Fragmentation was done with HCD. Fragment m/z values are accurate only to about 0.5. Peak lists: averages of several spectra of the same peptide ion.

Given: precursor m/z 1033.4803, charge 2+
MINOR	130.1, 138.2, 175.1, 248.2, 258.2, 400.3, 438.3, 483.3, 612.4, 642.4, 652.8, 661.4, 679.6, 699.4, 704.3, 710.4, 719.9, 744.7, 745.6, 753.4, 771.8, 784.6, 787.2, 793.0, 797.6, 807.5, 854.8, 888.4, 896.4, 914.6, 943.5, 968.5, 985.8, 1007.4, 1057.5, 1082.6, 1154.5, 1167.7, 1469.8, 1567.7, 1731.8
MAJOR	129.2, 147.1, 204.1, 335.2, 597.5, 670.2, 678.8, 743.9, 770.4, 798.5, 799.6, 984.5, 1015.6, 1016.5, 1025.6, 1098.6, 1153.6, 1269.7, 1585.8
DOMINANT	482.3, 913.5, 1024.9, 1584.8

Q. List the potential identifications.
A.
1) RGGENQGVDANGNSLDFSTK, 99%

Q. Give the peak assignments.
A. 147.1 y1; 248.2 y2; 335.2 y3; 482.3 y4; 597.5 y5; 710.4 y6; 797.6 y7; 968.5 y9; 1082.6 y10; 1153.6 y11; 400.3 b4; 642.4 b6; 699.4 b7; 798.5 b8; 913.5 b9; 984.5 b10; 1098.6 b11; 1269.7 b13; 1469.8 b15; 1584.8 b16; 793.0 b16^2; 1731.8 b17; 896.4 b9-NH3; 1567.7 b16-NH3; 770.4 a8; 129.2 a1 or y1-H2O; 1024.9 precursor-H2O^2; 483.3 y4+i; 799.6 b8+i; 914.6 b9+i; 1154.5 y11+i; 1585.8 b16+i

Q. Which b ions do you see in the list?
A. b4, b6, b7, b8, b9, b10, b11, b13, b15, b16 and b17.